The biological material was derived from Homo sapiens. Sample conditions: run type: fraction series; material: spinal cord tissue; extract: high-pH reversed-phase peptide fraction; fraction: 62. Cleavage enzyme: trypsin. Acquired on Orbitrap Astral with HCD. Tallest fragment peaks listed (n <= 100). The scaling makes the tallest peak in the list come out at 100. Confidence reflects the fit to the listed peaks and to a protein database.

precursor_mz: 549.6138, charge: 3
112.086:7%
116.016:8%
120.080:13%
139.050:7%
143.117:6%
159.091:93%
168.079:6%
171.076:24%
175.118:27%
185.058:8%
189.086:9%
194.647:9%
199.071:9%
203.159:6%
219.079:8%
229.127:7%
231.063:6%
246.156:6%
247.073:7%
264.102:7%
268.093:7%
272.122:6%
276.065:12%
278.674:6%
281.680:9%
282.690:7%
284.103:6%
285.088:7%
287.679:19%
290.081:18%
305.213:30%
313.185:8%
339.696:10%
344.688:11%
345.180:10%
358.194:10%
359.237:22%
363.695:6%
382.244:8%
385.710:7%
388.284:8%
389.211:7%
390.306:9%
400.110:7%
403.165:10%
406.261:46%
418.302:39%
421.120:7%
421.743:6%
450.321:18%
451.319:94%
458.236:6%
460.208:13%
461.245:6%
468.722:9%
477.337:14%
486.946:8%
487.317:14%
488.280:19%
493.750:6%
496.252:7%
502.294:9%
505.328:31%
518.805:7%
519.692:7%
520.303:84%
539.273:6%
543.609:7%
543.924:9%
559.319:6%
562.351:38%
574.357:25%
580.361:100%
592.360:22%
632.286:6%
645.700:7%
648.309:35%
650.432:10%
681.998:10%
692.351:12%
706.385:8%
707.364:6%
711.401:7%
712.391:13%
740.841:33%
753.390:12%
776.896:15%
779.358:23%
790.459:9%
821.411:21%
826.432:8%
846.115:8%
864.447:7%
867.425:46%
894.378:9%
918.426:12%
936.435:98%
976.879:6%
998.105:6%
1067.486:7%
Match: (tmtpro)-TNWDDMEK(tmtpro)
P(correct): 99%
Lower-ranked matches: n/a
Formula: C59[13C]14H113N13[15N]4O23S | Calculated mass: 1645.8267 Da | Bonds covered: 7 of 7 | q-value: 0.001 | Observed mass: 1645.820 Da | Termini: one end was not made by the enzyme | Order taken from the database: none
Matched peaks: 580.361 (y2) | 936.435 (b5) | 451.319 (y1) | 159.091 (immonium W) | 520.303 (b2) | 406.261 (b1) | 562.351 (y2-H2O) | 305.213 (cleaved tag) | 821.411 (b4) | 918.426 (b5-H2O) | 281.680 (y2-H2O++) | 502.294 (b2-H2O) | 826.432 (y4) | 706.385 (b3) | 543.609 (prec-H2O+++) | 1067.486 (b6) | 711.401 (y3)